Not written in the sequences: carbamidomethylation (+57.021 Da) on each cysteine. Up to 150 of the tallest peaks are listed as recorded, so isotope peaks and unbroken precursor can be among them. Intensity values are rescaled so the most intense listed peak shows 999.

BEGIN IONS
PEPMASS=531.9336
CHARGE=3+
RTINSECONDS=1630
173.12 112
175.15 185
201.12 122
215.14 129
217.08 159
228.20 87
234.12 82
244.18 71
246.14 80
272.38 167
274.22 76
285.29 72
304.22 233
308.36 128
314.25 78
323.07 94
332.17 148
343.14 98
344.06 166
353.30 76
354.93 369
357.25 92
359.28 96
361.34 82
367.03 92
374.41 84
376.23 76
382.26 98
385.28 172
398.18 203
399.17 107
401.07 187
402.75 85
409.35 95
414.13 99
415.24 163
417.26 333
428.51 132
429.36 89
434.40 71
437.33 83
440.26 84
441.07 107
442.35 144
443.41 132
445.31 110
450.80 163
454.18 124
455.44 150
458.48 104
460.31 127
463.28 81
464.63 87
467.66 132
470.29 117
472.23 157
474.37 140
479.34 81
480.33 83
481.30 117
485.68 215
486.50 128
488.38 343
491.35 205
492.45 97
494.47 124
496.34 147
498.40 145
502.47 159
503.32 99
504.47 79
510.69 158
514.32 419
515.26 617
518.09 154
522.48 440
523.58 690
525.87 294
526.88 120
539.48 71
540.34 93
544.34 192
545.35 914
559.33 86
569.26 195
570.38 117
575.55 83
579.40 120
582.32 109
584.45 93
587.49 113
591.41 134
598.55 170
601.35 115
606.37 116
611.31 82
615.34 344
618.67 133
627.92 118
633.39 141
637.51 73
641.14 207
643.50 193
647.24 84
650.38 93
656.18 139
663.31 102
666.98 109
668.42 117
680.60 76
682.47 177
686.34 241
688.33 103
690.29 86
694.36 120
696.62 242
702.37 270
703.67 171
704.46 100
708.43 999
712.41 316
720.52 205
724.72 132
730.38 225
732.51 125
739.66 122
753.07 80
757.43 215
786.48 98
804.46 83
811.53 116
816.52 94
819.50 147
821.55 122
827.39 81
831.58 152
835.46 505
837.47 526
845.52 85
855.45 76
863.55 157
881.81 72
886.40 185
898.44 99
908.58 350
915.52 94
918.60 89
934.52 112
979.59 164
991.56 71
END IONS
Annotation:
m/z 708.43: y7
m/z 545.35: y6
m/z 837.47: y8
m/z 354.93: y7^2
m/z 908.58: y9
m/z 615.34: b7
m/z 488.38: y5
m/z 686.34: b8
m/z 757.43: b9
m/z 544.34: b6
m/z 886.40: b10
m/z 979.59: y10
m/z 332.17: y3
m/z 582.32: b13^2
m/z 246.14: b3
m/z 314.25: y3-H2O
What it could be:
- TSGVQAAAAEYGGVNAK [near certain]
PTMs: none
Calculated monoisotopic mass: 1592.7794 Da
Error: -0.3 ppm
Cleavages seen: 10 of 16
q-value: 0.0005
Measured neutral mass: 1592.779 Da
Residues whose order the peaks leave open: T1-G3, V4-A6, N15-K17

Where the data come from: Protease: trypsin. Instrument of acquisition: Orbitrap Fusion Lumos. MS2 resolution: low (0.5 m/z tolerance).